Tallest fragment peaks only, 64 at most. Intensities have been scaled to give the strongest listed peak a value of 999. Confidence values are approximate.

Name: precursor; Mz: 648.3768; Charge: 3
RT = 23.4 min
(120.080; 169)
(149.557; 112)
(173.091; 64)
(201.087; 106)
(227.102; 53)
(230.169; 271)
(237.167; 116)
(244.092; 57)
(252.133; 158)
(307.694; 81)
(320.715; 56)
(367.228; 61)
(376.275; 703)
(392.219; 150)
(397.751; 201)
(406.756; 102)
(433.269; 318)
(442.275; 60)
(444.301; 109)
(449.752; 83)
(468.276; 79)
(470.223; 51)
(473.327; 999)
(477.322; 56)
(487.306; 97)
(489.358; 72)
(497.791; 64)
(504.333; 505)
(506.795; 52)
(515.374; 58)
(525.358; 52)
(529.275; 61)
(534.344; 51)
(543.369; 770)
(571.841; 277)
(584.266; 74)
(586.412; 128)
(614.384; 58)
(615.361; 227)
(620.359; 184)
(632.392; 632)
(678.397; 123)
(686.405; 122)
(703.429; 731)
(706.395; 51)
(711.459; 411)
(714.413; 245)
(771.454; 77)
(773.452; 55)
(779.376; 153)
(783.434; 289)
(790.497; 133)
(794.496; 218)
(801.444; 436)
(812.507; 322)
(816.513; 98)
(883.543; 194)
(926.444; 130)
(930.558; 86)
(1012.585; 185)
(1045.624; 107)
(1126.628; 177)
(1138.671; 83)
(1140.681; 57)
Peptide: (+229.16)-HTFVSPPGTGFLPK(+229.16) (confidence 99%)
Elemental formula: C87[13C]8H145N19[15N]2O22
Calculated mass: 1942.1082 Da
Error: +0.2 ppm
Backbone bonds with an ion: 9 of 13
Protein match: N(6)-L-threonylcarbamoyladenine synthase (CTHT_0067740, G0SGV8)
Position in protein: 49-62
Protein's organism: Chaetomium thermophilum
Order not shown by the fragments: F3-V4, P7-T9, G10-F11
Ion assignments:
- immonium F, 120.080
- cleaved tag, 230.169
- y2²⁺, 237.167
- internal PPG, 252.133
- b1, 367.228
- y1, 376.275
- b5-H2O²⁺, 392.219
- b6²⁺, 449.752
- b2, 468.276
- y2, 473.327
- y9²⁺, 571.841
- y3, 586.412
- y10²⁺, 615.361
- b4, 714.413
- a5, 773.452
- b5-H2O, 783.434
- y5, 790.497
- b5, 801.444
- y7-H2O, 930.558
- y8, 1045.624
Probable co-eluting peptide: (+229.16)-YEEQFPELGSGTK(+229.16) [z=3] - y2 477.322, y3 534.344, y5 678.397, b4 779.376, b5 926.444

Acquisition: Derived from Thermochaetoides thermophila. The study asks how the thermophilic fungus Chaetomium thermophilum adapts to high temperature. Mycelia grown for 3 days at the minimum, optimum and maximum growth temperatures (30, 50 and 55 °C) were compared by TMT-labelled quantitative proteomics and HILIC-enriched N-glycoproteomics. Experimental condition: strain: CGMCC 3.17990; material: mycelium; medium: CCM medium; time: 3 days growth; temperature: 30, 50 and 55 °C mixed in one TMT set; fraction: 10. The proteins had been digested by trypsin. How were the spectra acquired? On Q Exactive Plus, using HCD.